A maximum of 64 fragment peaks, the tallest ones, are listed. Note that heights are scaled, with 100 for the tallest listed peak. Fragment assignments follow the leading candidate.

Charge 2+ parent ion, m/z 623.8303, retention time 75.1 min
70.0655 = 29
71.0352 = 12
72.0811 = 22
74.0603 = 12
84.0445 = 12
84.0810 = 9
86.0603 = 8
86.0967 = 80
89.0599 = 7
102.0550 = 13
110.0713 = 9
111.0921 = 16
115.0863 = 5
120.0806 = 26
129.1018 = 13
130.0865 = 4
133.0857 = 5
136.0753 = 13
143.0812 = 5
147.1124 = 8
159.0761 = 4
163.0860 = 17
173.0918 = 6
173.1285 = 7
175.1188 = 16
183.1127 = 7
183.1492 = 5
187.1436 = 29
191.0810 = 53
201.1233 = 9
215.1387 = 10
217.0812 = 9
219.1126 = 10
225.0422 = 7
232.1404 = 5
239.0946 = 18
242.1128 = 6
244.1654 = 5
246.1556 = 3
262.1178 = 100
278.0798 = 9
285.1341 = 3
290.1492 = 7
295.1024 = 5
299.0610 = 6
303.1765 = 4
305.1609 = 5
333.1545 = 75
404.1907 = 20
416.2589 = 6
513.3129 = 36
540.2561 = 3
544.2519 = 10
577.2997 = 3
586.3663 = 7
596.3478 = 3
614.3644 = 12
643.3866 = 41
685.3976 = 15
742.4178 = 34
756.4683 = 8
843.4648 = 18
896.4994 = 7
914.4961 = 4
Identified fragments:
y1+ 175.1188
y2+ 232.1404
y3+ 303.1765
y4+ 416.2589
y5+ 513.3129
y6+ 614.3644
y7+ 685.3976
y8+ 742.4178
y9+ 843.4648
y10+ 914.4961
b1+ 191.0810
b2+ 262.1178
b3+ 333.1545
b4+ 404.1907
y6-H2O+ 596.3478
y10-H2O+ 896.4994
b6-H2O+ 544.2519
a1+ 163.0860
a3+ 305.1609
int(AA-CO) 115.0863
int(AA) 143.0812
int(TG) 159.0761
int(AT) 173.0918
Imm-P 70.0655
Imm-T 74.0603
Imm-L/I 86.0967
Imm-F 120.0806
Best match: [Carbamyl]-FAAATGATPIAGR - 90%
Modified residues: carbamylation on the N-terminus | Calculated monoisotopic mass: 1245.6466 Da | Mass error: -0.4 ppm | Explained intensity: 62% | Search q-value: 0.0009 | Measured neutral mass: 1245.646 Da

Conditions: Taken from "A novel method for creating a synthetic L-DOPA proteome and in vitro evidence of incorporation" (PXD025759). The sample originates from Homo sapiens. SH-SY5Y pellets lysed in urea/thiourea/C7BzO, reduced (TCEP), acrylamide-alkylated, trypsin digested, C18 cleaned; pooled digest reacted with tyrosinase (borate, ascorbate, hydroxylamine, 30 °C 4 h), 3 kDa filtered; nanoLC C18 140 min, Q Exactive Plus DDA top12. The sample: strain: SH-SY5Y; material: cell lysate tryptic digest (pooled, untreated cells); treatment: tyrosinase conversion; dose: tyrosinase:peptide 2:1. enzyme=trypsin.